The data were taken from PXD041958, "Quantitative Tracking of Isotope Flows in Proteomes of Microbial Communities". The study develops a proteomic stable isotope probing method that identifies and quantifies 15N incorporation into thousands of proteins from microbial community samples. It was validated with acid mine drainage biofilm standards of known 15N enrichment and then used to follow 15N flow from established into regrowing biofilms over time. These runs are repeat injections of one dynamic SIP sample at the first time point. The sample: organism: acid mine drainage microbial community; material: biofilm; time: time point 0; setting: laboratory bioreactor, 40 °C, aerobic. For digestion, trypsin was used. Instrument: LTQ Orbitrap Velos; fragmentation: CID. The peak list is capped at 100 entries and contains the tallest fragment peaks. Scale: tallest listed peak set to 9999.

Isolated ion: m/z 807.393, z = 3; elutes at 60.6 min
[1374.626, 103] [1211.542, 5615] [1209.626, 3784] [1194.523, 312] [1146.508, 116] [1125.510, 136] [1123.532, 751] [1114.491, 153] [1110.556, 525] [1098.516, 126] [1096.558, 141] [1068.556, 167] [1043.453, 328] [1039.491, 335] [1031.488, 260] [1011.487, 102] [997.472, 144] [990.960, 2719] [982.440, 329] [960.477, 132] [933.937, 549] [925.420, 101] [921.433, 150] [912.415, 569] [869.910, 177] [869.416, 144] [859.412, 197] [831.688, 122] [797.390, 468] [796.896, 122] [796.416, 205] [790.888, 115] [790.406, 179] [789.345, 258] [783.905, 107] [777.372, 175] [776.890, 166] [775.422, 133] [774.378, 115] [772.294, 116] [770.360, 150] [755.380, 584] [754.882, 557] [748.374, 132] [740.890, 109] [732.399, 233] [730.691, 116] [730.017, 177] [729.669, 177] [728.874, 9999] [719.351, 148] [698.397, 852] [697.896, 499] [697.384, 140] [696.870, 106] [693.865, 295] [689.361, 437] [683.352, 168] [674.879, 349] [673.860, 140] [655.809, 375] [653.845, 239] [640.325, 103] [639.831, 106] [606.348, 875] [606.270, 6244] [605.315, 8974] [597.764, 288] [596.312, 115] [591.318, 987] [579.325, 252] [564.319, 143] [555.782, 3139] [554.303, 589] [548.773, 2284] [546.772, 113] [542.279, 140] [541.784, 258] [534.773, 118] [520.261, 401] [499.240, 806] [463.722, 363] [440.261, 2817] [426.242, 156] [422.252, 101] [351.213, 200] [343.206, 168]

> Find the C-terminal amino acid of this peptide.
R = arginine.

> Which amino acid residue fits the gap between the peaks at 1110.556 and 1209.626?
The residue mass of valine (V) is 99.068, which matches the gap of 99.070.

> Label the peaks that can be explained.
b(11)(2+) = 605.32, y(11) = 1211.54, b(11) = 1209.63, b(10)(2+) = 555.78, y(4) = 440.26, b(18)(2+) = 990.96, b(21)(2+) = 1123.53, y(5) = 554.30, b(14)(2+) M+1 = 755.38, y(8) = 912.42, b(14)(2+) = 754.88, b(17)(2+) = 933.94, b(10) = 1110.56, y(7) = 797.39, b(13)(2+) = 689.36, b(9)(2+) = 520.26, y(12)(2+) = 655.81, b(19)(2+) = 1039.49, b(18)-17(2+) = 982.44, y(9) = 1043.45, y(11)-17 = 1194.52, y(11)-17(2+) = 597.76, b(5) = 579.33, b(12)(2+) = 653.85, internal-PPR = 351.21, b(16)(2+) M+1 = 869.91, y(3) = 343.21, y(6) = 683.35, y(10) = 1114.49, y(17)(2+) = 921.43, b(16)(2+) = 869.42, b(11)-18(2+) = 596.31, b(10)-18(2+) = 546.77, b(17)-17(2+) = 925.42, y(4)-18 = 422.25

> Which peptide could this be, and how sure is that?
LPPRDPYAEAVPAMDNENPPAR
Assignment confidence: 98%

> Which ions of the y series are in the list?
y3, y4, y5, y6, y7, y8, y9, y10, y11, y12 and y17.